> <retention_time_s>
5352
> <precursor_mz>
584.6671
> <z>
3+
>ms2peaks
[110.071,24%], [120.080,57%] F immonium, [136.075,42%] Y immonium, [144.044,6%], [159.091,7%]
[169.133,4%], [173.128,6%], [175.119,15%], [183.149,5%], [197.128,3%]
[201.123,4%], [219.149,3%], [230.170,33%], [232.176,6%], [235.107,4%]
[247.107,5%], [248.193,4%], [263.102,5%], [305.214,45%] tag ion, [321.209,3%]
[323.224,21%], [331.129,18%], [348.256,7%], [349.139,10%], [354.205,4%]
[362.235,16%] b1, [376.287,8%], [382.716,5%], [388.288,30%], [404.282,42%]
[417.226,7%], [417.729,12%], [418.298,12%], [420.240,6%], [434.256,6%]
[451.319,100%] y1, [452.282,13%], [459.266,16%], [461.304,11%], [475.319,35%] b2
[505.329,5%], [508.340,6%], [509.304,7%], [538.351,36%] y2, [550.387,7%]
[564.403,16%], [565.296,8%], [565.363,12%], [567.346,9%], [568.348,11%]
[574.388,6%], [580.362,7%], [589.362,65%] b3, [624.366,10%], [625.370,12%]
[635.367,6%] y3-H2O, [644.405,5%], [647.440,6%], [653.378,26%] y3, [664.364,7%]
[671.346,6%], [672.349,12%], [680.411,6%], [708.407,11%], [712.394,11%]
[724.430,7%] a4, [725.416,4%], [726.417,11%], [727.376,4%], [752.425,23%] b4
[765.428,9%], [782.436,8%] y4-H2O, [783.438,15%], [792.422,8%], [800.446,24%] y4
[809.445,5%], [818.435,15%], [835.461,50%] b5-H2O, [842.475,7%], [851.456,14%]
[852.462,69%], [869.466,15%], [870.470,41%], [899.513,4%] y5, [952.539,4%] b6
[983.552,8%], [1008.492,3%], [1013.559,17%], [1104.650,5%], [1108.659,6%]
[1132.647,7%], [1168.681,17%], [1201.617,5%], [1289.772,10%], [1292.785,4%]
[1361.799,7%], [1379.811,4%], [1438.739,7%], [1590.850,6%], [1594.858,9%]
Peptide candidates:
  (tmtpro)-GLNYTVFDSK(tmtpro), confident, 99%
Mods: a TMTpro tag on the N-terminus and a TMTpro tag on K10
Mass error: +2.5 ppm
Intensity explained: 38%
Bonds covered: 9 of 9
Measured neutral mass: 1750.979 Da
Residues whose order the peaks leave open: none

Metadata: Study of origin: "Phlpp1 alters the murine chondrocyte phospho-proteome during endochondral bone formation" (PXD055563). The sample was prepared from Mus musculus. Sample details: material: chondrocytes; extract: total protein (unenriched); fraction: 01. The enzyme used for digestion was trypsin. Acquisition instrument: Orbitrap Fusion Lumos.